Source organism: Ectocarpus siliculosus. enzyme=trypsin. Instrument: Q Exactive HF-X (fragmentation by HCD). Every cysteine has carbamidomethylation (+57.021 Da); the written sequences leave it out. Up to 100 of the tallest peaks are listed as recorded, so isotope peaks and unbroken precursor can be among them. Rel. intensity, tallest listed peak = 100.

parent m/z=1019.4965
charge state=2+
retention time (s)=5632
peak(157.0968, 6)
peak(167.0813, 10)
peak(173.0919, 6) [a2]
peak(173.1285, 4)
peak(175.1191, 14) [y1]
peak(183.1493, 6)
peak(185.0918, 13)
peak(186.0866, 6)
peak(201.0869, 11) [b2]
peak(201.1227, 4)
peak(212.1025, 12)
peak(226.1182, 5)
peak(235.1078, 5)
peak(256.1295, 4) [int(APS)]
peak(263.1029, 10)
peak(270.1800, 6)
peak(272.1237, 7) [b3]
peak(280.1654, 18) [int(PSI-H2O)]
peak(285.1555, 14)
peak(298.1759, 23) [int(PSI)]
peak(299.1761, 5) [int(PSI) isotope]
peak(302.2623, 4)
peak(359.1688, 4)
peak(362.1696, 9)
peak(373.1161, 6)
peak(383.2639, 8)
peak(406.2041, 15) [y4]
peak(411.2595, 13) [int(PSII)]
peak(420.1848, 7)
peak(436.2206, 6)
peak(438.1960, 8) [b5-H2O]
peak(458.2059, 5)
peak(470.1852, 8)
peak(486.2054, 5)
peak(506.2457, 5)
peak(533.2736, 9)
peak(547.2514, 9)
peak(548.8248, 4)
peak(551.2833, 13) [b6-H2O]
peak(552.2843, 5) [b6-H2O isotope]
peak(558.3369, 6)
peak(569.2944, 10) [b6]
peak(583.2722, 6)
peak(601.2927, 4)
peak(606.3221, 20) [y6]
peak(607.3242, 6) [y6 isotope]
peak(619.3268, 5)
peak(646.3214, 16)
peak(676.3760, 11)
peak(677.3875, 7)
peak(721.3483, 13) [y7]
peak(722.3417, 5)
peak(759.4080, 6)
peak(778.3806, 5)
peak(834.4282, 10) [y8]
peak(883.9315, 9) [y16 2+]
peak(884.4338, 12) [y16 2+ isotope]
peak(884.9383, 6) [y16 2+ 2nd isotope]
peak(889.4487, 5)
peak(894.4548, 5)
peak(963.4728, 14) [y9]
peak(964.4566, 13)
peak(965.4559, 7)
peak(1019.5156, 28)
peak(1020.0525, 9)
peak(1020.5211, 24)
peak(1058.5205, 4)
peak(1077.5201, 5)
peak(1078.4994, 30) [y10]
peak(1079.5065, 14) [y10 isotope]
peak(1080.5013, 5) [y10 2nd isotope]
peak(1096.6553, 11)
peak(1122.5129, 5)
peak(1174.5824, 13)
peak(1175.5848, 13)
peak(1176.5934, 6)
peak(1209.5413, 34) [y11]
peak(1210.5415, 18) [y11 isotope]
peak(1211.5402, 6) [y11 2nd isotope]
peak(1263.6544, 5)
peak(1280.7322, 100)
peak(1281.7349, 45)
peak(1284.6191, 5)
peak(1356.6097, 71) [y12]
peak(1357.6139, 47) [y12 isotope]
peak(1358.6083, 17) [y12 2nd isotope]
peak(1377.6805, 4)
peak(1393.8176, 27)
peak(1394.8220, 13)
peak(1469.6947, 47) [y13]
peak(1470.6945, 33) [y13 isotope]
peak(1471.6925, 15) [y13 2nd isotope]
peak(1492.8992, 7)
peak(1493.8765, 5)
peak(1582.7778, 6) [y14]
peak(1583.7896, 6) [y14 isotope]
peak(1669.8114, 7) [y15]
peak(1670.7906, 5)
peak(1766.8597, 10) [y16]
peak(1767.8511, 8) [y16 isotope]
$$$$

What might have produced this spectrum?
* EAAPSIIFMDEIDSIGSSR	high
Likely co-fragmented peptide: DFVGQVLPSPAGAATGGLLLR [z=2] - b2 263.1029, b3 362.1696, b5 547.2514, b6 646.3214, b7 759.4080, y14 1280.7322, y15 1393.8176